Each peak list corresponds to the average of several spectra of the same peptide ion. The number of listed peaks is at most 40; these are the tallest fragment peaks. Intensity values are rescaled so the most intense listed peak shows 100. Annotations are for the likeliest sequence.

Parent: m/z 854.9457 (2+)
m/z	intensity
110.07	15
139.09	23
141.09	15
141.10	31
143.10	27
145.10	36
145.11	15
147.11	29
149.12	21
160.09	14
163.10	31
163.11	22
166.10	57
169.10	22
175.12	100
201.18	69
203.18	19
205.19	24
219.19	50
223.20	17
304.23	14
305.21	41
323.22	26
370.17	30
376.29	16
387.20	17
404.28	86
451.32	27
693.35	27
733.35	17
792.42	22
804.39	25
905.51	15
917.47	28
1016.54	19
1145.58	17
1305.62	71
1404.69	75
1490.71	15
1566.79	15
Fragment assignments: y(1) = 175.12, tag ion = 305.21, y(3)-NH3 = 370.17, a(1) = 376.29, y(3) = 387.20, b(1) = 404.28, b(3) = 693.35, y(7) = 733.35, b(4) = 792.42, y(8) = 804.39, b(5) = 905.51, y(9) = 917.47, y(10) = 1016.54, y(11) = 1145.58, y(12) = 1305.62
Proposed peptide: [iTRAQ8plex]-VC[Carbamidomethyl]EVLASTSAPDR
Assignment confidence: very high, 99%
Modifications: an iTRAQ 8-plex tag on the N-terminus and carbamidomethylation on C2
Formula: C64[13C]7H121N20[15N]O25S
Calculated mass: 1707.8768 Da
Bond coverage: 8 of 12
Organism: Escherichia coli

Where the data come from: The sample originates from Escherichia coli. Fragmentation: HCD.